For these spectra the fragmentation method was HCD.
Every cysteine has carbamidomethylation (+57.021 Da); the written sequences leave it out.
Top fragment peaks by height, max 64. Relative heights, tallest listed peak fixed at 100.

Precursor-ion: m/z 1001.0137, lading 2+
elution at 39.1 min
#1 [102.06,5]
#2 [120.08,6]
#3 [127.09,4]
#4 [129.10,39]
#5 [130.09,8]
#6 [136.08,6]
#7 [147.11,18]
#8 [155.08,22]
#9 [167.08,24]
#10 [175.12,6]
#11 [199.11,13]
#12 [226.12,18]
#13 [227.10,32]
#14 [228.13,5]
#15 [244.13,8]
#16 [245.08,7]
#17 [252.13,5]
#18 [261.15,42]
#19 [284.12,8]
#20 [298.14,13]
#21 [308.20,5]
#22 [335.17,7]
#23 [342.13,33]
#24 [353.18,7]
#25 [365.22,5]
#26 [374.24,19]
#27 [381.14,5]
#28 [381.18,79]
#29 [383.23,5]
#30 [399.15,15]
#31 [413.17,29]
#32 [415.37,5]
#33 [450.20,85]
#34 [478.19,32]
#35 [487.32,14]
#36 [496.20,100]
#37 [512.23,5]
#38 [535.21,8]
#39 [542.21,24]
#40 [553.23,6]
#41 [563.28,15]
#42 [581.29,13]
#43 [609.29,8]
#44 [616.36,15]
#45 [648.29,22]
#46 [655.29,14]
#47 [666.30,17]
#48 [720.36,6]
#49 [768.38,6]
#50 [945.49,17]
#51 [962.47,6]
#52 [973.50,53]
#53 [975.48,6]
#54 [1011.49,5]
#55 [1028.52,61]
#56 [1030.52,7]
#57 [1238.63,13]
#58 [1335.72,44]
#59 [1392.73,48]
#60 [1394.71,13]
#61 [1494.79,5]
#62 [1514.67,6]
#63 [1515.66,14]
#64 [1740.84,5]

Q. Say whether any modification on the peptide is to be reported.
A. No.

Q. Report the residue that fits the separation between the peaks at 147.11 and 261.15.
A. A difference of 114.04 is observed; it matches asparagine (N), residue mass 114.04.

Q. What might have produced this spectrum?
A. PGPEDIGPPIPEADELLNK (secure)

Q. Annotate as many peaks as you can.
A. [(147.11, "y_1 +K"), (261.15, "y_2 +N"), (374.24, "y_3 +L"), (487.32, "y_4 +L"), (616.36, "y_5 +E"), (1028.52, "y_9"), (1335.72, "y_12 +PPI"), (1392.73, "y_13 +G"), (155.08, "b_2 +PG"), (252.13, "b_3 +P"), (381.18, "b_4 +E"), (496.20, "b_5 +D"), (609.29, "b_6 +I"), (666.30, "b_7 +G"), (973.50, "b_10 +PPI"), (129.10, "y_1-H2O"), (130.09, "y_1-NH3"), (244.13, "y_2-NH3"), (1011.49, "y_9-NH3"), (478.19, "b_5-H2O"), (648.29, "b_7-H2O"), (127.09, "a_2"), (353.18, "a_4"), (581.29, "a_6"), (199.11, "internal PE-CO"), (227.10, "internal PE"), (228.13, "internal LN"), (245.08, "internal ED"), (284.12, "internal GPE"), (298.14, "internal PEA"), (308.20, "internal PPI"), (342.13, "internal PED"), (365.22, "internal IGPP"), (399.15, "internal GPED"), (413.17, "internal PEAD"), (512.23, "internal PEDIG"), (542.21, "internal PEADE"), (655.29, "internal PEADEL"), (102.06, "immonium E")]